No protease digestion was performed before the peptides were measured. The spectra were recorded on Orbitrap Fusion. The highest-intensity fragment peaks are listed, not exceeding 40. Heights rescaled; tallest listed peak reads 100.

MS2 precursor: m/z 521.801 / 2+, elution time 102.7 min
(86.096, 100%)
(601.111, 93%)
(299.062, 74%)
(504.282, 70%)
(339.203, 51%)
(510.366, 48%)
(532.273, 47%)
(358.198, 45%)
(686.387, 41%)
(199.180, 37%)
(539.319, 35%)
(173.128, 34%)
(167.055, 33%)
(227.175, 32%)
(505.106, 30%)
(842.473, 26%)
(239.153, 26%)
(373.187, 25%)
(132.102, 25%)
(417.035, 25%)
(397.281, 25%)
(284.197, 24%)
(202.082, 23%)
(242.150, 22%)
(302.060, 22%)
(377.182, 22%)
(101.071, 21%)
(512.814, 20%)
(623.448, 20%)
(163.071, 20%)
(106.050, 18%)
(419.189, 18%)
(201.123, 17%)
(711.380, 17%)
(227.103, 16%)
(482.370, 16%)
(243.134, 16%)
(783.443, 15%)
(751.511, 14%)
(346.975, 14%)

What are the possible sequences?
SLPLQPFQL (secure, 99%)

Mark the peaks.
132.102 y1, 504.282 y4, 842.473 y7, 201.123 b2, 539.319 b5, 783.443 b7, 242.150 y2-18, 243.134 y2-17, 173.128 a2, 339.203 internal-PLQ, 373.187 internal-QPF, 711.380 internal-PLQPFQ, 86.096 Imm-L/I, 101.071 Imm-Q
Likely co-fragmented peptide: LLLGLLQAGGS, 2+, precursor 521.32. Ions: 106.050 y1, 163.071 y2, 227.175 b2, 397.281 b4, 419.189 y5, 510.366 b5, 532.273 y6, 623.448 b6, 751.511 b7